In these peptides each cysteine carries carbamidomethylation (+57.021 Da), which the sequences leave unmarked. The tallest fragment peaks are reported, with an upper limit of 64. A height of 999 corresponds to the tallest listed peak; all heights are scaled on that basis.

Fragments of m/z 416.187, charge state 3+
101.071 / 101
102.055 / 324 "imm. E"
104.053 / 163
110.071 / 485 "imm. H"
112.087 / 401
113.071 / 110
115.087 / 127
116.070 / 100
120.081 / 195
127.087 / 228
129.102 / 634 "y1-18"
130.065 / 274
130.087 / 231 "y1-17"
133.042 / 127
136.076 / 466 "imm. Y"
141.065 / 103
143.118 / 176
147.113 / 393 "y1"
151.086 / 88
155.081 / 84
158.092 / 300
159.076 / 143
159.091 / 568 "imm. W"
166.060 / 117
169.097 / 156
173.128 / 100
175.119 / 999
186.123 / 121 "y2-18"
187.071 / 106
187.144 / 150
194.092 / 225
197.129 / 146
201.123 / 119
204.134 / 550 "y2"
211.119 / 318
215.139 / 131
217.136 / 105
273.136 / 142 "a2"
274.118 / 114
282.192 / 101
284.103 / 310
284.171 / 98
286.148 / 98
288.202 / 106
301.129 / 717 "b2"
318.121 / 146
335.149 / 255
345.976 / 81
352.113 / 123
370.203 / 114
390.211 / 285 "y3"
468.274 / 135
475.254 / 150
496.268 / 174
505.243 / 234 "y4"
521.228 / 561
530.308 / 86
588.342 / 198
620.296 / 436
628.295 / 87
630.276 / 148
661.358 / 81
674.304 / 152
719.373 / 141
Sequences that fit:
* YHPGTGEDWGK (prob. 0.99)
PTMs: none
Elemental formula: C56H75N15O18
Calculated mass: 1245.5415 Da
Backbone bonds with an ion: 5 of 10
Protein's organism: Dreissena polymorpha
Observed mass: 1245.539 Da
Order taken from the database: Y1-H2, P3-E7

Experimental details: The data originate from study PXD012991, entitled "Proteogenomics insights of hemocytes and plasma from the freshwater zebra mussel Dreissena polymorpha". Origin (species): Dreissena polymorpha. Enzyme used for proteolysis: trypsin. The mass spectrometer used for acquisition was Q Exactive.